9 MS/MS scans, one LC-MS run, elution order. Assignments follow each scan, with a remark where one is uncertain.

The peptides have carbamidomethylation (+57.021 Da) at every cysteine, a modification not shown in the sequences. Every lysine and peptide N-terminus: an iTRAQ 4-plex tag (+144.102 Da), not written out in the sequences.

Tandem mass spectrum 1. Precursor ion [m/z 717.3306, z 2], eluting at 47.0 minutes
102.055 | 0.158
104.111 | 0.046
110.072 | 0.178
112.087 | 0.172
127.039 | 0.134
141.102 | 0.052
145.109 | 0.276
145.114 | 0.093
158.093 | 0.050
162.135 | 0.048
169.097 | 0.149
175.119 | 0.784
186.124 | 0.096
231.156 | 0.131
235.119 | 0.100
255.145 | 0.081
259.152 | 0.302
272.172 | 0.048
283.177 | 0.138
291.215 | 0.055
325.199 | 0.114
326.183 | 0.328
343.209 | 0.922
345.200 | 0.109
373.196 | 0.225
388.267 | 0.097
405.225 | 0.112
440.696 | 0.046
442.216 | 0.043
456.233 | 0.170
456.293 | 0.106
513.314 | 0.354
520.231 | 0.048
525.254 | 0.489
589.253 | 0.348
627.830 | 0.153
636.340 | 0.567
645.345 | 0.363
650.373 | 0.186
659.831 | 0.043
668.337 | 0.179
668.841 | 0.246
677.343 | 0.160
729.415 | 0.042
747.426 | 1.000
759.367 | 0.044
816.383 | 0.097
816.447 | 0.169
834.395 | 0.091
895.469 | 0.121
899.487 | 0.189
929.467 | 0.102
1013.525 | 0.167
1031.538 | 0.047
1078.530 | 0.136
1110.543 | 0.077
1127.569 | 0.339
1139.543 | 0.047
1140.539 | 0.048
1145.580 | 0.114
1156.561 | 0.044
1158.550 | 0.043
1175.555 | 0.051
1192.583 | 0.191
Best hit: NNM(ox)S(ph)PHGIPAR
Posterior probability: 99%
Alternatives: none
Marked peaks:
mz,ion
110.072,imm H
112.087,imm R-NH3
141.102,PA-CO internal
145.109,tag ion
158.093,y_1-NH3
169.097,PA internal
175.119,y_1
231.156,a_1
235.119,PH internal
259.152,b_1
325.199,y_3-H2O
326.183,y_3-NH3
343.209,y_3
345.200,a_2
373.196,b_2
405.225,PHGI internal
440.696,b_7-H3PO4^2
456.233,b_3-CH4SO
456.293,y_4
513.314,y_5
520.231,b_3
589.253,b_4-H3PO4
650.373,y_6
668.337,parent-H3PO4^2
668.841,parent-H3PO4^2 iso1
747.426,y_7
816.447,y_8-H3PO4

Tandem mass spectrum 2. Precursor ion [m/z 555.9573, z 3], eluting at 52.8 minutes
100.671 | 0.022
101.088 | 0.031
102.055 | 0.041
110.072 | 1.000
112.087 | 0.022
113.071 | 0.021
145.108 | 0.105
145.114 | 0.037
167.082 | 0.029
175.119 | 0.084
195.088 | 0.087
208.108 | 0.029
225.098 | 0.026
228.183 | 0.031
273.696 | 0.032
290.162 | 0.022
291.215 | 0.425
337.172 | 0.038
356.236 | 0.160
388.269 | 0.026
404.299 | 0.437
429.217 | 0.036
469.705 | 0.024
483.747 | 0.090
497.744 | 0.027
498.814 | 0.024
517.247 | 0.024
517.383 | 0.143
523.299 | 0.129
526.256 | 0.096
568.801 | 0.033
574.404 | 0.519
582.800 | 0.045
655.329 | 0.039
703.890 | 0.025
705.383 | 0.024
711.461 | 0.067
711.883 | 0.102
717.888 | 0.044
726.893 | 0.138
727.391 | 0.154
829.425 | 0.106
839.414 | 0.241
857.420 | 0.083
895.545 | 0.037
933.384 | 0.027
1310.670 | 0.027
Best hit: SRESS(ph)PSHGLLK
Posterior probability: 45%
Alternatives: S(ph)RESSPSHGLLK, probability 25%; SRES(ph)SPSHGLLK, probability 25%
Same sequence; the site is what is uncertain.
Marked peaks (best match):
mz,ion
102.055,imm E
110.072,imm H
112.087,imm R-NH3
145.108,tag ion
195.088,HG internal
225.098,SH internal
291.215,y_1
337.172,b_5-H3PO4^2
356.236,y_5^2
404.299,y_2
429.217,b_7-H3PO4^2
497.744,b_8-H3PO4^2
517.383,y_3
523.299,parent-H3PO4^3
526.256,b_9-H3PO4^2
574.404,y_4
582.800,b_10-H3PO4^2
711.461,y_5
857.420,b_7-H3PO4
895.545,y_7

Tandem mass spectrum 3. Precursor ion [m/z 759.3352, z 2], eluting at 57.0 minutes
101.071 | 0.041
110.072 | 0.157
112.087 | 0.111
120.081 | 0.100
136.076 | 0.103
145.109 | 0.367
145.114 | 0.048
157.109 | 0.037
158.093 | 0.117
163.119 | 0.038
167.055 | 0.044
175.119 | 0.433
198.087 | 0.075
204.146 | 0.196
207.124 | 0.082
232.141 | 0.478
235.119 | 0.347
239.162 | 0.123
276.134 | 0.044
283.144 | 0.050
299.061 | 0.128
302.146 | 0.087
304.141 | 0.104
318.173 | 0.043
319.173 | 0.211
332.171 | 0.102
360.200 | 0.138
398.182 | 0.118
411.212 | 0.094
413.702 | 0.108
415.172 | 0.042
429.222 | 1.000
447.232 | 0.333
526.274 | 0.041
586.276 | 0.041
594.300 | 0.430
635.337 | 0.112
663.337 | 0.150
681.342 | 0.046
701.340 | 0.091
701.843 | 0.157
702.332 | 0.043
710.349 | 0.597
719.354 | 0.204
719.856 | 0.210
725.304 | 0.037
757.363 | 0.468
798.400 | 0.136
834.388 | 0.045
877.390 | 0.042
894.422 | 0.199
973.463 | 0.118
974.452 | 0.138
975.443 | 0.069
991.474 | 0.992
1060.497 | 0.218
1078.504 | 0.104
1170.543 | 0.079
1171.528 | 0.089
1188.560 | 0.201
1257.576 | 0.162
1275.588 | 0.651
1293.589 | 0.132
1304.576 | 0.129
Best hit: SQS(ph)PHYFQSGR
Posterior probability: 99%
Alternatives: none
Marked peaks:
mz,ion
101.071,imm Q
110.072,imm H
112.087,imm R-NH3
120.081,imm F
136.076,imm Y
145.109,tag ion
157.109,y_1-H2O
158.093,y_1-NH3
175.119,y_1
204.146,a_1
207.124,PH-CO internal
232.141,b_1
235.119,PH internal
276.134,FQ internal
302.146,y_3-NH3
319.173,y_3
332.171,b_5-H3PO4^2
360.200,b_2
398.182,PHY internal
413.702,b_6-H3PO4^2
429.222,b_3-H3PO4
447.232,y_4
526.274,b_4-H3PO4
594.300,y_5
663.337,b_5-H3PO4
710.349,parent-H3PO4^2
757.363,y_6
877.390,y_7-NH3
894.422,y_7
973.463,b_7-H3PO4
974.452,y_8-NH3
991.474,y_8
1060.497,y_9-H3PO4
1188.560,b_9-H3PO4

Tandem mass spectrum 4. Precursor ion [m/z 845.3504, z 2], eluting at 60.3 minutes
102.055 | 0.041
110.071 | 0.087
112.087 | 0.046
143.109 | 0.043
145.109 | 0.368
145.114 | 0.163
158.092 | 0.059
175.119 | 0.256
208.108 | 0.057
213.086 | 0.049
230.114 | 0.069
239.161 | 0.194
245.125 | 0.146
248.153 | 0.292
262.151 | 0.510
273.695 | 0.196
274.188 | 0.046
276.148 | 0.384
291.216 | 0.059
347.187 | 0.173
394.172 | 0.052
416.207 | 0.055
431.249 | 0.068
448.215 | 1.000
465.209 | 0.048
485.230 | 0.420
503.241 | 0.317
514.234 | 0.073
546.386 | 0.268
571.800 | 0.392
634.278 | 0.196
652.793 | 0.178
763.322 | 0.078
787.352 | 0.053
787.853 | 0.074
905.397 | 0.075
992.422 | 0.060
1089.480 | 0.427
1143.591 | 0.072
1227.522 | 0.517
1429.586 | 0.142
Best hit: MASS(ph)PSAAEADGESR
Posterior probability: 65%
Alternatives: MAS(ph)SPSAAEADGESR, probability 35%
Same sequence; the site is what is uncertain.
Marked peaks (best match):
mz,ion
102.055,imm E
112.087,imm R-NH3
145.109,tag ion
158.092,y_1-NH3
175.119,y_1
230.114,SAA internal
245.125,y_2-NH3
248.153,a_1
262.151,y_2
276.148,b_1
347.187,b_2
416.207,b_3-H2O
448.215,y_4
503.241,b_4-H3PO4
634.278,y_6
763.322,y_7
905.397,y_9
992.422,y_10
1089.480,y_11

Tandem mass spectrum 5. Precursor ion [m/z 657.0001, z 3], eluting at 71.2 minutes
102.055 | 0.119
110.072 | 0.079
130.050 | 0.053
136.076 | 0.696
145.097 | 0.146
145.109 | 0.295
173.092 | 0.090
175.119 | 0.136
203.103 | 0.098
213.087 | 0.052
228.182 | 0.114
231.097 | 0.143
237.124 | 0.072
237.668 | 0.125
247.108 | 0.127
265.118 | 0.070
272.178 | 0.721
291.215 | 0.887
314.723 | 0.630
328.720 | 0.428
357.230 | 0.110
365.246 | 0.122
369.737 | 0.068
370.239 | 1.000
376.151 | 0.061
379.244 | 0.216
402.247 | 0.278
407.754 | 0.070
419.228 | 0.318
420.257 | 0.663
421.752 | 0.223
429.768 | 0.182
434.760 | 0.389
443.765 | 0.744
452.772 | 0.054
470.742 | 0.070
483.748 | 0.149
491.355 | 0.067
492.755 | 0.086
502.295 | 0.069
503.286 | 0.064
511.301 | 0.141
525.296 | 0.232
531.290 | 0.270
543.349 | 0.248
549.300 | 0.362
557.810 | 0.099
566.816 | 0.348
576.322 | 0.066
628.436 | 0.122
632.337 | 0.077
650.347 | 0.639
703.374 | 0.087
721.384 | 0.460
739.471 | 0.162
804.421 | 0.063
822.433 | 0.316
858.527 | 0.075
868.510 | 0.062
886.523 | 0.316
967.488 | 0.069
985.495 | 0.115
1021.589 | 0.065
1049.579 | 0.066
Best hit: KGS(ph)ITEYTATEEK
Posterior probability: 99%
Alternatives: none
Marked peaks:
mz,ion
102.055,imm E
136.076,imm Y
145.097,TA-CO internal
145.109,tag ion
173.092,TA internal
203.103,TE-CO internal
213.087,TE-H2O internal
231.097,TE internal
237.124,YT-CO internal
237.668,b_2^2
247.108,YT-H2O internal
265.118,YT internal
272.178,b_3-H3PO4^2
291.215,y_1
328.720,b_4-H3PO4^2
379.244,b_5-H3PO4^2
402.247,y_2-H2O
419.228,b_5-H2O^2
420.257,y_2
443.765,b_6-H3PO4^2
483.748,b_6-H2O^2
492.755,b_6^2
525.296,b_7-H3PO4^2
531.290,y_3-H2O
543.349,b_3-H3PO4
549.300,y_3
632.337,y_4-H2O
650.347,y_4
703.374,y_5-H2O
721.384,y_5
804.421,y_6-H2O
822.433,y_6
886.523,b_6-H3PO4
985.495,y_7
1049.579,b_7-H3PO4

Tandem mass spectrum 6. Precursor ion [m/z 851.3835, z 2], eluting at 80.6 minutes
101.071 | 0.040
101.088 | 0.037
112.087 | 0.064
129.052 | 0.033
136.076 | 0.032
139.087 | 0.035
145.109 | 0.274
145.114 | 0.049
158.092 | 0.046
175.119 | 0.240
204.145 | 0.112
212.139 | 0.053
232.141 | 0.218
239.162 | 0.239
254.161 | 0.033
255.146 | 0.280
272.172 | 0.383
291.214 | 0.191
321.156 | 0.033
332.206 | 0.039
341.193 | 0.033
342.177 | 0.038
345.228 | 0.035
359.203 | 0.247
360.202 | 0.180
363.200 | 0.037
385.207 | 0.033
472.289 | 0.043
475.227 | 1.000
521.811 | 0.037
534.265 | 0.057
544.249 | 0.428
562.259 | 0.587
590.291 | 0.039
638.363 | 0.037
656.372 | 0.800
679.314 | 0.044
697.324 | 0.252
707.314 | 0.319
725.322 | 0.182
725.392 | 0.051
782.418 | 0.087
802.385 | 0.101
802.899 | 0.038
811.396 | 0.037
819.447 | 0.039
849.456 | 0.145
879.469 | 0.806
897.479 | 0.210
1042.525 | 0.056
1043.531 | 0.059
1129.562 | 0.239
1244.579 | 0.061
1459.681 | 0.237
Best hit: SQDSYPGS(ph)PSLSPR
Posterior probability: 99%
Alternatives: none
Marked peaks:
mz,ion
101.071,imm Q
112.087,imm R-NH3
136.076,imm Y
145.109,tag ion
158.092,y_1-NH3
175.119,y_1
204.145,a_1
232.141,b_1
254.161,y_2-H2O
255.146,y_2-NH3
272.172,y_2
332.206,a_2
341.193,y_3-H2O
342.177,y_3-NH3
359.203,y_3
360.202,b_2
363.200,y_7-H3PO4^2
385.207,PSLS internal
472.289,y_4
475.227,b_3
534.265,a_4
544.249,b_4-H2O
562.259,b_4
638.363,y_6-H2O
656.372,y_6
697.324,a_5
707.314,b_5-H2O
725.322,b_5
725.392,y_7-H3PO4
782.418,y_8-H3PO4
879.469,y_9-H3PO4
1042.525,y_10-H3PO4
1043.531,y_10-H3PO4 iso1
1129.562,y_11-H3PO4

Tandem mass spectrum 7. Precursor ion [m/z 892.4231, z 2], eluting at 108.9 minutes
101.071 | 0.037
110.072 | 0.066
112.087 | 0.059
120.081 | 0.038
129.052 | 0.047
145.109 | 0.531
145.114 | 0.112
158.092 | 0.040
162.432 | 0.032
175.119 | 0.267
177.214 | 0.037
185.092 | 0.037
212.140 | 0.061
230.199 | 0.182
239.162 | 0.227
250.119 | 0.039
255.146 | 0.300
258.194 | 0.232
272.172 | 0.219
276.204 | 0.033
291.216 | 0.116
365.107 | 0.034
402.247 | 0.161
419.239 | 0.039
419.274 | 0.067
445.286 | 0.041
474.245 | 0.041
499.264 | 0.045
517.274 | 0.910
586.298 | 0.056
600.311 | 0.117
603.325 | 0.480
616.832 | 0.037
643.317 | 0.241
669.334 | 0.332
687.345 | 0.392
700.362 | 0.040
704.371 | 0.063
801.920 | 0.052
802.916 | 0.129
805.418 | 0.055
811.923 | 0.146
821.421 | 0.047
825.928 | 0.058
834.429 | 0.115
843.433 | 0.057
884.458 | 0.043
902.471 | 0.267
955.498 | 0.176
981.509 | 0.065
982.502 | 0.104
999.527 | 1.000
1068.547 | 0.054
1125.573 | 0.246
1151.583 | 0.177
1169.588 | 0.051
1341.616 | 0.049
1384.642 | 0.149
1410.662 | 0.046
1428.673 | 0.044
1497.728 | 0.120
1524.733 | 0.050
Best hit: LSGDTS(ph)PPTTPSFPR
Posterior probability: 98%
Alternatives: none
Marked peaks:
mz,ion
112.087,imm R-NH3
120.081,imm F
145.109,tag ion
158.092,y_1-NH3
175.119,y_1
185.092,PS internal
230.199,a_1
255.146,y_2-NH3
258.194,b_1
272.172,y_2
402.247,b_3
419.239,y_3
499.264,b_4-H2O
517.274,b_4
586.298,y_5-NH3
600.311,b_5-H2O
603.325,y_5
687.345,b_6-H3PO4
704.371,y_6
805.418,y_7
843.433,parent-H3PO4^2
884.458,y_8-H2O
902.471,y_8
981.509,y_9-H2O
982.502,b_9-H3PO4
999.527,y_9
1068.547,y_10-H3PO4
1169.588,y_11-H3PO4
1428.673,y_14-H3PO4

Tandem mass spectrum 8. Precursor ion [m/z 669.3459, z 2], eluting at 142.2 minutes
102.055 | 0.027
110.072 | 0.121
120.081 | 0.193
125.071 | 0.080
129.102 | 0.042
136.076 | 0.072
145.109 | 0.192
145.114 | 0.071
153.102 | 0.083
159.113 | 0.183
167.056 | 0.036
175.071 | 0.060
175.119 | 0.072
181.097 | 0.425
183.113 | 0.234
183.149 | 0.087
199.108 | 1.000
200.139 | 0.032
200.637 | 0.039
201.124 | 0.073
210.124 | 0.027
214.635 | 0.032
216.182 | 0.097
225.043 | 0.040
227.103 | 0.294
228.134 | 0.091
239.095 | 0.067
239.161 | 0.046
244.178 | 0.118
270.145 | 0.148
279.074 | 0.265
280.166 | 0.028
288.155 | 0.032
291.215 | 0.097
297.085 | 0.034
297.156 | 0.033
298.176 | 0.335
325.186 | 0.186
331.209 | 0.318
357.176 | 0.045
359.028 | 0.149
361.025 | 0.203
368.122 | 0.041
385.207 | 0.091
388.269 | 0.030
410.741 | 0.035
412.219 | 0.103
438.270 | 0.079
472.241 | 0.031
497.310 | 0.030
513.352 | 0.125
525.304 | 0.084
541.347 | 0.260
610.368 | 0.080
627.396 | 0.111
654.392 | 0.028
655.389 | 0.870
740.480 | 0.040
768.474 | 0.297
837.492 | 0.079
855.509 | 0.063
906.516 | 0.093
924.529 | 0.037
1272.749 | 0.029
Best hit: VSPLNLSSVT(ph)P
Posterior probability: 99%
Alternatives: none
Marked peaks:
mz,ion
145.109,tag ion
175.071,SS internal
183.113,LS-H2O internal
199.108,y_2-H3PO4
200.139,LN-CO internal
201.124,LS internal
216.182,a_1
228.134,LN internal
244.178,b_1
270.145,LSS-H2O internal
279.074,y_2-H2O
288.155,LSS internal
297.085,y_2
298.176,y_3-H3PO4
325.186,PLN internal
331.209,b_2
368.122,SVT(ph) internal
385.207,y_4-H3PO4
412.219,SPLN internal
438.270,PLNL internal
472.241,y_5-H3PO4
513.352,a_4
525.304,PLNLS internal
541.347,b_4
627.396,a_5
655.389,b_5
740.480,a_6
768.474,b_6
837.492,b_7-H2O
855.509,b_7
924.529,b_8-H2O

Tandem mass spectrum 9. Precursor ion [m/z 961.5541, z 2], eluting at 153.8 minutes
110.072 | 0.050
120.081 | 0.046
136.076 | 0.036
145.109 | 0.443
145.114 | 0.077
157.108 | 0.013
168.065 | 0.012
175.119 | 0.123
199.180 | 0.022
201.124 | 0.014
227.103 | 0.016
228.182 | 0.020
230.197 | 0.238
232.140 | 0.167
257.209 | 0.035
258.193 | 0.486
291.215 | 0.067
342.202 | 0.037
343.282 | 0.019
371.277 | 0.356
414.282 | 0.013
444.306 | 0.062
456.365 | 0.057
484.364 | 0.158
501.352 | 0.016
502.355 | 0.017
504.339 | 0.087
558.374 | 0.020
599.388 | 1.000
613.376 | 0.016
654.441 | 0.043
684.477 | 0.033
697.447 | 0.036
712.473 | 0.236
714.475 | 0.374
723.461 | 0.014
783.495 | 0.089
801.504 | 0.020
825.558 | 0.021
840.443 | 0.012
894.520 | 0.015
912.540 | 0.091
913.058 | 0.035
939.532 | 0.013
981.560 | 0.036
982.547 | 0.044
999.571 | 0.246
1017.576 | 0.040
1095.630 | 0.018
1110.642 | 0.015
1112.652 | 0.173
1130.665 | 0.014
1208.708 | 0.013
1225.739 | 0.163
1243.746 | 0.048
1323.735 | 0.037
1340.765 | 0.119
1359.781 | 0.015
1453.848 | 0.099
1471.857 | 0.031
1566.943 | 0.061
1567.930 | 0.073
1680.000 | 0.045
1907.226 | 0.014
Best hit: IILDLISES(ph)PIKGR
Posterior probability: 80%
Alternatives: IILDLIS(ph)ESPIKGR, probability 20%
Same sequence; the site is what is uncertain.
Marked peaks (best match):
mz,ion
145.109,tag ion
157.108,y_1-H2O
175.119,y_1
201.124,IS internal
230.197,a_1
232.140,y_2
258.193,b_1
342.202,ILD internal
343.282,a_2
371.277,b_2
456.365,a_3
484.364,b_3
504.339,y_3
599.388,b_4
613.376,y_10-H3PO4^2
684.477,a_5
697.447,y_5-NH3
712.473,b_5
714.475,y_5
783.495,y_6-H3PO4
825.558,b_6
912.540,y_7-H3PO4
999.571,y_8-H3PO4
1112.652,y_9-H3PO4
1225.739,y_10-H3PO4
1340.765,y_11-H3PO4
1453.848,y_12-H3PO4
1566.943,y_13-H3PO4

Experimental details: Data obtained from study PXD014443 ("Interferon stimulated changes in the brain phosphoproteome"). Origin (species): Mus musculus. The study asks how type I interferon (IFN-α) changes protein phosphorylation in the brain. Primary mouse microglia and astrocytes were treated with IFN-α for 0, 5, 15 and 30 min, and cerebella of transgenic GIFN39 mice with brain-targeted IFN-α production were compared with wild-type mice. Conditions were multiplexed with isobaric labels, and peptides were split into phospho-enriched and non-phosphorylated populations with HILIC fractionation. Protein cleavage by trypsin. Instrument | Q Exactive.